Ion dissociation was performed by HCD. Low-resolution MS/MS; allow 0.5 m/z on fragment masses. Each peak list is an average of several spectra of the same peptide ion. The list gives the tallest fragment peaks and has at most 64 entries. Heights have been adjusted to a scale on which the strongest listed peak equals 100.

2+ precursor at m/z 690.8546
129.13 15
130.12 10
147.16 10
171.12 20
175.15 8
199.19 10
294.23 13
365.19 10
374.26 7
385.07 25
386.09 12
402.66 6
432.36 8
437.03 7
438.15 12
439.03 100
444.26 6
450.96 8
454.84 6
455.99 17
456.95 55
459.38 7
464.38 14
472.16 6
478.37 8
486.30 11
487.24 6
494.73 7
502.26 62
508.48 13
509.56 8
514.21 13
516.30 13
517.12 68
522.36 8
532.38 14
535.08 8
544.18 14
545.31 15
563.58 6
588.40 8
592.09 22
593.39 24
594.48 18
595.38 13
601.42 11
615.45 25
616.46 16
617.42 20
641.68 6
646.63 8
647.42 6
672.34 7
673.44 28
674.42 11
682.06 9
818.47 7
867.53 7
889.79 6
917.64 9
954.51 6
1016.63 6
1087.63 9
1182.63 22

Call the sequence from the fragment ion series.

Neutral precursor mass: 1379.695 Da, from m/z 690.8546 at charge 2+.

y ladder as read from the C-terminus, with water plus a proton (19.018) as the base:
y1 147.16: +128.14 = K/Q
y2 294.23: +147.07 = F
y3 365.19: +70.96 = A
y4 464.38: +99.19 = V
y5 601.42: +137.04 = H
y7 867.53: +266.11 = possibly C + Y, or E + H (order not shown)
y8 954.51: +86.98 = S
y10 1182.63: +228.12 = possibly D + L/I, or E + V, or M + P, or N + N (order not shown)
Last y ion to MH+: 198.07 = possibly P + T, or V + V (order not shown)

b series | from N-terminus | start H+ (1.007):
b2 199.19: +198.18 = possibly P + T, or V + V (order not shown)
b 514.21: +315.02 = possibly E + W (order not shown)
b 917.64: +403.43 = an unassigned stretch
b 1016.63: +98.99 = V
b 1087.63: +71.00 = A
Gap from the last b ion to MH+ - H2O: 275.06 = possibly F + K/Q, or K/Q + M(+15.99) (order not shown)

Combined: [198.18][228.12]S[266.11]HVAF(K/Q). These steps give only the mass of each gap.

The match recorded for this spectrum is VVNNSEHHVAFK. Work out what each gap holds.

198.18 Da is VV, whose residues add up to 198.137.
228.12 Da is NN, whose residues add up to 228.086.
266.11 Da is EH, whose residues add up to 266.102.
The whole peptide comes to 1379.695 Da, against 1379.695 measured.

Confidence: 0.99
Annotated peaks:
  129.13 y1-18
  147.16 y1
  171.12 a2
  199.19 b2
  294.23 y2
  365.19 y3
  459.38 b8^2
  464.38 y4
  486.30 a5
  514.21 b5
  535.08 y9^2
  592.09 y10^2
  601.42 y5
  641.68 y11^2
  682.06 precursor-18^2
  867.53 y7
  917.64 b8
  954.51 y8
  1016.63 b9
  1087.63 b10
  1182.63 y10